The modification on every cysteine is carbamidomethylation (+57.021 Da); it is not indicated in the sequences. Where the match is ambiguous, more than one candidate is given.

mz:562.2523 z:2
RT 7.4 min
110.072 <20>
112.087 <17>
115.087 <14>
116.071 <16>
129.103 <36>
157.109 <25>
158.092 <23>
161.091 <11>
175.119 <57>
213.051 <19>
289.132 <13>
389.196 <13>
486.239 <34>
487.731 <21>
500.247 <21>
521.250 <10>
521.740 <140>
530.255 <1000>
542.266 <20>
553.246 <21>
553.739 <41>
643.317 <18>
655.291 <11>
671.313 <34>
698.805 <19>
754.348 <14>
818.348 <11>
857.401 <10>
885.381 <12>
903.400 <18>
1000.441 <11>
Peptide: RQQEEM(+15.99)MR, probable, 90%
PTMs: oxidation on M6
Monoisotopic mass: 1122.4910 Da
Matched intensity: 77%
Organism: Homo sapiens
Residues the ladder does not order: R1-E4
Identified fragments:
175.119,y1
542.266,b4
671.313,b5
818.348,b6
157.109,y1-H2O
158.092,y1-NH3
289.132,y2-NH3
389.196,y3-CH4SO
903.400,y7-CH4SO
754.348,b6-CH4SO
643.317,a5
530.255,parent-CH4SO++
553.246,parent-H2O++
553.739,parent-NH3++
112.087,imm R-NH3

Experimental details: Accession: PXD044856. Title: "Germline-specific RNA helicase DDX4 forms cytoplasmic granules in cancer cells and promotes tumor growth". Sample origin: Homo sapiens. The sample: treatment: anti-DDX4 immunoprecipitation; extract: immunoprecipitate. Digest: trypsin. These are HCD spectra acquired on LTQ Orbitrap Elite.